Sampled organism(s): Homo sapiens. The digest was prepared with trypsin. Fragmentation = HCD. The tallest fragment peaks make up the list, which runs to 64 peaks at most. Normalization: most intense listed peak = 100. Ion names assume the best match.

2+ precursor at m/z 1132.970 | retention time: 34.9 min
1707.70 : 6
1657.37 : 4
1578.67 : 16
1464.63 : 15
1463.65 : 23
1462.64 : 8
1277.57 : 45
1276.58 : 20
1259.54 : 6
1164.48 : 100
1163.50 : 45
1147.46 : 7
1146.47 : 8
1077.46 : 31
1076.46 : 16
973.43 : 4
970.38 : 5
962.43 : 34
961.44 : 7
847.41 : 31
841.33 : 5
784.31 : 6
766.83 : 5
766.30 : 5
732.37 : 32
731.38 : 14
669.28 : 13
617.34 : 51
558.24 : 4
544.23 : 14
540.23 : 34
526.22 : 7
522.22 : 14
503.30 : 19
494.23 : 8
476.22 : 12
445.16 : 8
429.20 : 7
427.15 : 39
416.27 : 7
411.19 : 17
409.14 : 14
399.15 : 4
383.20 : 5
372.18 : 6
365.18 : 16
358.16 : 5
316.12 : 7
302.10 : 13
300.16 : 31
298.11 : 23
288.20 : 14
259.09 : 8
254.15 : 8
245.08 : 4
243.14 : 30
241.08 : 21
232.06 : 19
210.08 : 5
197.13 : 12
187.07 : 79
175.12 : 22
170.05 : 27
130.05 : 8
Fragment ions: y1 at 175.12 | int EG at 187.07 | b2-H2O at 241.08 | int EL at 243.14 | int ED at 245.08 | b2 at 259.09 | y2 at 288.20 | b3-H2O at 298.11 | int GEL at 300.16 | int EDG at 302.10 | b3 at 316.12 | int LED at 358.16 | int ELE at 372.18 | y3 at 416.27 | b4-H2O at 427.15 | int EGEL at 429.20 | b4 at 445.16 | y4 at 503.30 | b5-H2O at 540.23 | b5 at 558.24 | y5 at 617.34 | b6-H2O at 669.28 | y6 at 732.37 | b7-H2O at 784.31 | b8-H2O at 841.33 | y7 at 847.41 | y8 at 962.43 | b9-H2O at 970.38 | y9 at 1077.46 | y10-H2O at 1146.47 | y10-NH3 at 1147.46 | y10 at 1164.48 | y11-H2O at 1259.54 | y11 at 1277.57 | y13 at 1463.65 | y14 at 1578.67 | y15 at 1707.70
Ranked matches: {"EEGELEDGEISDDDN(+0.98)NSQIR": "good", "EEGELEDGEISDDDNN(+0.98)SQIR": "speculative"}
Too few site-determining ions to place the modification firmly.
Molecular formula: C88H137N25O45; Share of listed intensity explained: 70%; Organism: Homo sapiens; Observed mass: 2263.925 Da; Order not fixed by the main ion series: G8-E9